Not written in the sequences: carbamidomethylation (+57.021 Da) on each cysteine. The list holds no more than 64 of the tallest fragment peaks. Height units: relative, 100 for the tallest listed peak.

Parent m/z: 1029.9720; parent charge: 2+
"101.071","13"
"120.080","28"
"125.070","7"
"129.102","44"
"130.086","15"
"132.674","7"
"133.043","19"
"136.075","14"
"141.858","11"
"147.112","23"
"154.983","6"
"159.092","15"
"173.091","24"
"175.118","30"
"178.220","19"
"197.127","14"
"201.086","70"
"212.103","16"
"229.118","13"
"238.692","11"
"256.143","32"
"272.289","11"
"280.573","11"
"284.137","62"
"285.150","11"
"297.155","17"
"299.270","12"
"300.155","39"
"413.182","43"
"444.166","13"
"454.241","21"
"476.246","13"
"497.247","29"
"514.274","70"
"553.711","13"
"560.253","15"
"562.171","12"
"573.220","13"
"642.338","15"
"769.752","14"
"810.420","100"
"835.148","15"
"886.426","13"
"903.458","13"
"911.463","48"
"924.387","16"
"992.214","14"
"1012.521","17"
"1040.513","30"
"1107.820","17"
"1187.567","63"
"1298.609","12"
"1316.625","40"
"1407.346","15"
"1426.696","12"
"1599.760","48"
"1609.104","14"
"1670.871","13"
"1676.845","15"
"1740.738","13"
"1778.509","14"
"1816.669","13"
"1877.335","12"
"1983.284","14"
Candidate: AEVCPWEFETPAQPNAGR
Reliability: near certain, 99%
Modifications: only the fixed ones | Molecular formula: C90H131N25O29S | Calculated mass: 2057.9265 Da | Mass error: +1.4 ppm | Matched intensity: 62% | Cleavages seen: 11 of 17 | Measured neutral mass: 2057.929 Da
Interpreted peaks: 810.42 (y8); 514.27 (y5); 201.09 (b2); 1187.57 (y11); 284.14 (internal-PW); 1599.76 (y14); 911.46 (y9); 413.18 (internal-PWE); 1316.63 (y12); 300.16 (b3); 256.14 (internal-PW-CO); 175.12 (y1); 1040.51 (y10); 497.25 (y5-NH3); 120.08 (imm. F); 173.09 (a2); 133.04 (imm. C(cam)); 297.16 (internal-PAQ); 212.10 (internal-PN); 642.34 (y6); 560.25 (internal-PWEF); 159.09 (imm. W); 229.12 (internal-EV); 101.07 (imm. Q); 1298.61 (y12-H2O)

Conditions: Sample conditions: run type: standard. These are HCD spectra. Source: synthetic peptides.